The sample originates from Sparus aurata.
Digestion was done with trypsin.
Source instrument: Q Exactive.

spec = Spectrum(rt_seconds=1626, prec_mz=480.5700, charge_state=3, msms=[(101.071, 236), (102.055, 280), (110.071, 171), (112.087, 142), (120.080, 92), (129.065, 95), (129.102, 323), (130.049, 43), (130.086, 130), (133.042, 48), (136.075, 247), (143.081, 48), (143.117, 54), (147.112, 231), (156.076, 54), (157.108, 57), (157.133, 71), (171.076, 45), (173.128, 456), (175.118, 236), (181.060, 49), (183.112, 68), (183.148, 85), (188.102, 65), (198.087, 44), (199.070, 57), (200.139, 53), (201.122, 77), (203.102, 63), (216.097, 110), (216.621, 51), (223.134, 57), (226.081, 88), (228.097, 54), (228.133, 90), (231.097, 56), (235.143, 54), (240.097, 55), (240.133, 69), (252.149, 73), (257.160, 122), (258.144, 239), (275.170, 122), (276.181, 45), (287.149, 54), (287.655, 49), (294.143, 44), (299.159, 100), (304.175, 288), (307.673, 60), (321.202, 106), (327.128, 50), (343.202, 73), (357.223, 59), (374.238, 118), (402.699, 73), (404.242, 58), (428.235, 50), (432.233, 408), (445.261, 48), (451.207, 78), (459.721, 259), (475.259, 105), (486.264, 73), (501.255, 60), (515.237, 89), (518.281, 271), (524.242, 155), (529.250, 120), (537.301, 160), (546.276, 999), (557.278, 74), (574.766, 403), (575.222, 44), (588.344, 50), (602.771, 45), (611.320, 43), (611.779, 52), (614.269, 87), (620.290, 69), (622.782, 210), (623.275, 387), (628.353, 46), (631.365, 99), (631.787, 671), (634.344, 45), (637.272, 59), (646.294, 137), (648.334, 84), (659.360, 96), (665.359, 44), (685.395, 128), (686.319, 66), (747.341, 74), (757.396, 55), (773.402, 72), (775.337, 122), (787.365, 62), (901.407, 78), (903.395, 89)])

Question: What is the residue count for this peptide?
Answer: Number of residues: 11.

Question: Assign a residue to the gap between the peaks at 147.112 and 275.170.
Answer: The gap equals 128.058 and corresponds to glutamine (Q), which has a residue mass of 128.059.

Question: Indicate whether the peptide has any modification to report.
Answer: Yes. Present: carbamidomethylation on C5.

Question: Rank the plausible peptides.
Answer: SLREC(cam)EQYVQK - high

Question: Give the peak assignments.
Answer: 101.071 is Imm-Q, 102.055 is Imm-E, 112.087 is Imm-R-NH3, 129.102 is y1-H2O, 130.086 is y1-NH3, 133.042 is Imm-C(cam), 136.075 is Imm-Y, 147.112 is y1, 173.128 is a2, 183.112 is b2-H2O, 201.122 is b2, 257.160 is y2-H2O, 258.144 is y2-NH3, 275.170 is y2, 357.223 is b3, 374.238 is y3, 486.264 is b4, 537.301 is y4, 575.222 is int(REC(cam)E), 611.779 is y9-NH3^2, 620.290 is y9^2, 646.294 is b5, 648.334 is y5-NH3, 665.359 is y5, 747.341 is a6, 775.337 is b6, 903.395 is b7
Likely interfering peptide: RFQNINTENTEENRR, 4+, precursor 480.99. Ions: 175.118 is y1, 304.175 is b2, 432.233 is b3, 445.261 is y3, 546.276 is b4, 659.360 is b5, 773.402 is b6